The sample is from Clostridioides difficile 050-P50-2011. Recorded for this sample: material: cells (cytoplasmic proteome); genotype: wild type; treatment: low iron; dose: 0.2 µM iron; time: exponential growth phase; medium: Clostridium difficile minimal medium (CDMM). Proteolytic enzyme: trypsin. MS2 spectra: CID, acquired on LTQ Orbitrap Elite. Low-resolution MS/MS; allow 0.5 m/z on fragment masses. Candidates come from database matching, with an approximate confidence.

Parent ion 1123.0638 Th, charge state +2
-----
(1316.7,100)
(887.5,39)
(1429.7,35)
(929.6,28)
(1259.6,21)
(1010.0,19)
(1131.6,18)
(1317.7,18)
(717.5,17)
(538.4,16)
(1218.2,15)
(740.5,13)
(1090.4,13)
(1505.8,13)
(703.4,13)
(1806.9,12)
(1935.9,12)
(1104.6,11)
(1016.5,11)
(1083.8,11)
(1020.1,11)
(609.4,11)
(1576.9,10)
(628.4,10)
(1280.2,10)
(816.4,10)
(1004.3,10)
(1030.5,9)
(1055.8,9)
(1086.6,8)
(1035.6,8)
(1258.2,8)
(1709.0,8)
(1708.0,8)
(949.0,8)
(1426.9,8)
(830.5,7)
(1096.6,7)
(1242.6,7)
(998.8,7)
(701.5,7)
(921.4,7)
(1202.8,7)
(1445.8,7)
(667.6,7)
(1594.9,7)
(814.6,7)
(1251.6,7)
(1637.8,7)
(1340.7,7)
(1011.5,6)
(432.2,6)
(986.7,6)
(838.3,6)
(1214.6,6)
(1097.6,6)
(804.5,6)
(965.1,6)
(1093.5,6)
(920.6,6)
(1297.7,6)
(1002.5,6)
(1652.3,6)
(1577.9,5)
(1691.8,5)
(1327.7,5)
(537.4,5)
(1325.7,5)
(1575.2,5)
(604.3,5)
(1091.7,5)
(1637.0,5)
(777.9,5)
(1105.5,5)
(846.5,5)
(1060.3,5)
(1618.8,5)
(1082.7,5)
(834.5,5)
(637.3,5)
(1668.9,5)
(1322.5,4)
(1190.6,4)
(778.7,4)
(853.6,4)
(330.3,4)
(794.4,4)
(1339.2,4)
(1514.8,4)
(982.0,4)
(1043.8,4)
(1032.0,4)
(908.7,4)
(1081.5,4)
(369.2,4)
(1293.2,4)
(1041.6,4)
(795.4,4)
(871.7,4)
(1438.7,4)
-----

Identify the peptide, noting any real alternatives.
IIIVDDFLGQDEFMADIYK
Conf.: 0.99

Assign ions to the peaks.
{"y4": 538.4, "y5": 609.4, "y6": 740.5, "y7": 887.5, "y8": 1016.5, "y9": 1131.6, "y10": 1259.6, "y11": 1316.7, "y12": 1429.7, "y13": 1576.9, "y14": 1691.8, "y14^2": 846.5, "y15": 1806.9, "y17^2": 1010.0, "b7": 816.4, "b8": 929.6, "b9": 986.7, "b13": 1505.8, "b15": 1708.0, "b17": 1935.9, "y10-NH3": 1242.6, "b10-H2O": 1096.6, "b12-H2O": 1340.7, "b14-H2O": 1618.8, "y11 13C": 1317.7, "y13 13C": 1577.9, "b15 13C": 1709.0}